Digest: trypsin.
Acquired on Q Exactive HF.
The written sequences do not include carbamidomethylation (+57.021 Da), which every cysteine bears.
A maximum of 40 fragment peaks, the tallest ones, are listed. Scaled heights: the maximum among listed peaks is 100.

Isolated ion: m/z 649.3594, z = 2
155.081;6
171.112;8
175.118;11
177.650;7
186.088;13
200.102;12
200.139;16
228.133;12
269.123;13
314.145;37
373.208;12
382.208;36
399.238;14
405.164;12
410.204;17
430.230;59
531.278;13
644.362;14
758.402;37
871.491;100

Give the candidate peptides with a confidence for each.
AGANIINLTGPEK (very high)

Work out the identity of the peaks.
internal-GP at 155.081 | internal-AN at 186.088 | b3 at 200.102 | internal-NI-28 at 200.139 | internal-NI at 228.133 | b4 at 314.145 | y3 at 373.208 | b5-17 at 410.204 | y4 at 430.230 | y5 at 531.278 | y6 at 644.362 | y7 at 758.402 | y8 at 871.491